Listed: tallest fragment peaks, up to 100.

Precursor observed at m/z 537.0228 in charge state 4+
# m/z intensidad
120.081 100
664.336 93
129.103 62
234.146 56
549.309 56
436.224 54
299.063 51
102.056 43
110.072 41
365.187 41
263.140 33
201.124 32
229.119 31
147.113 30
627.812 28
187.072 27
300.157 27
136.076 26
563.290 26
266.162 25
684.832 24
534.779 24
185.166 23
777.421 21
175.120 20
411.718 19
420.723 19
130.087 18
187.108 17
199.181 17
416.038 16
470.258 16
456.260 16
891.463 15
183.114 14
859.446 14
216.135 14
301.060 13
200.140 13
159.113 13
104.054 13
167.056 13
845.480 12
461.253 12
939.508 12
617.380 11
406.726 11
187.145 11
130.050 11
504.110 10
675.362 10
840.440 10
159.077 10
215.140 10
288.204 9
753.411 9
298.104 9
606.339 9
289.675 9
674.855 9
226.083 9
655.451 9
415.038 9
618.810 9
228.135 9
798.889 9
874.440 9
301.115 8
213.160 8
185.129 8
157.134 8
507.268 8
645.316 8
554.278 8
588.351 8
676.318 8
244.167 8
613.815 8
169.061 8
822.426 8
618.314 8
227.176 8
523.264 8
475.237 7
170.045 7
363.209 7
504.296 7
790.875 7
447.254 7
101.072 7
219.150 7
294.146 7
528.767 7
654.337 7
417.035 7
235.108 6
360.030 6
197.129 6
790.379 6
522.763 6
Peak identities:
y1+: 147.113
y2+: 234.146
y3+: 365.187
y4+: 436.224
y5+: 549.309
y6+: 664.336
y7+: 777.421
y8+: 891.463
b2+: 266.162
b5+: 507.268
b6+: 606.339
b7+: 753.411
b8+: 840.440
b8++: 420.723
b9+: 939.508
b9++: 470.258
b10++: 534.779
b11++: 563.290
b12++: 627.812
b13++: 684.832
b15++: 798.889
y1-H2O+: 129.103
y1-NH3+: 130.087
y2-H2O+: 216.135
y8-NH3+: 874.440
b8-H2O+: 822.426
b8-H2O++: 411.718
b9-H2O++: 461.253
b12-H2O++: 618.810
b13-NH3++: 676.318
b15-NH3++: 790.379
int. LA-CO: 157.134
int. EG-CO: 159.077
int. SV-CO: 159.113
int. EG-H2O: 169.061
int. LA: 185.129
int. EG: 187.072
int. SV: 187.108
int. NL-CO: 200.140
int. VE-CO: 201.124
int. NL: 228.135
int. VE: 229.119
int. FS: 235.108
int. DLA: 300.157
int. GEN: 301.115
immonium E: 102.056
immonium M: 104.054
immonium H: 110.072
immonium F: 120.081
b15-NH3++ M+1: 790.875
Rank 1: HKPGSVFSVEGENLDLAMSK
Estimated confidence: secure
Modifications: none
Calculated mass: 2144.0572 Da
Protein: Plexin-B1 (PLXNB1, O43157)
Position in protein: 1394-1413
Measured neutral mass: 2144.062 Da

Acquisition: The analysed material came from Homo sapiens. The sample: material: bladder tissue; method: LC-MS/MS, Q Exactive HF. The peptides result from digestion with trypsin. Fragmentation was done with HCD.